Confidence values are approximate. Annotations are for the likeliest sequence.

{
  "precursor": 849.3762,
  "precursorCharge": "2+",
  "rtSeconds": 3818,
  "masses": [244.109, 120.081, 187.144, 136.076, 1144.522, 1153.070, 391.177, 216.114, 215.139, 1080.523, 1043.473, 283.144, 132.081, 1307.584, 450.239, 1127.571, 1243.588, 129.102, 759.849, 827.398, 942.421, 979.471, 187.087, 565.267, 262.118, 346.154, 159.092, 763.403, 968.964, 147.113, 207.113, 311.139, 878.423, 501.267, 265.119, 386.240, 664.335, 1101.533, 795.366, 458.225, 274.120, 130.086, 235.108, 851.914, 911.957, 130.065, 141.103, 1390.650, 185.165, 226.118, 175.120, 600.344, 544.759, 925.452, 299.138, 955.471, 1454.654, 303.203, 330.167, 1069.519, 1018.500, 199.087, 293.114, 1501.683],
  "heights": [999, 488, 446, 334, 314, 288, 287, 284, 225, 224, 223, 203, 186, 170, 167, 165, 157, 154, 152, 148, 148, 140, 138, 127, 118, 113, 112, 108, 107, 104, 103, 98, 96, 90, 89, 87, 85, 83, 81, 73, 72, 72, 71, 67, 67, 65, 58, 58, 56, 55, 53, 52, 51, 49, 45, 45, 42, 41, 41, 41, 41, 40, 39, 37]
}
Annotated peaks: 147.113 y(1) +K, 303.203 y(3) +GV, 450.239 y(4) +M(ox), 565.267 y(5) +D, 664.335 y(6) +V, 827.398 y(7) +Y, 942.421 y(8) +D, 1043.473 y(9) +T, 1144.522 y(10) +T, 1307.584 y(11) +Y, 1454.654 y(12) +F, 244.109 b(2) +GW, 391.177 b(3) +F, 129.102 y(1)-18, 130.086 y(1)-17, 386.240 y(4)-64, 501.267 y(5)-64, 763.403 y(7)-64, 878.423 y(8)-64, 979.471 y(9)-64, 1080.523 y(10)-64, 1243.588 y(11)-64, 1390.650 y(12)-64, 216.114 a(2), 265.119 int. YT, 283.144 int. FY-28, 311.139 int. FY, 120.081 imm(F), 136.076 imm(Y), 159.092 imm(W)
Ranking: {"GWFYTTDYVDM(ox)GVK": "99%"}
PTMs: oxidation on M11; Monoisotopic mass: 1696.7443 Da; Precursor error: -3.8 ppm; Explained intensity: 63%; Bond coverage: 11 of 13; Neutral mass: 1696.738 Da; Stretches of unproven order: G1-W2, G12-V13

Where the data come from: Source species: Maribacter sp. MAR_2009_72. Recorded for this sample: strain: MAR_2009_72 (DSM 29384); material: cells; medium: HaHa_100V with 0.3 g/L casamino acids; treatment: galactose; dose: 2 g/L; time: harvest at OD600 0.25. Enzyme used for proteolysis: trypsin. The spectra come from Q Exactive HF, and fragmentation was by HCD.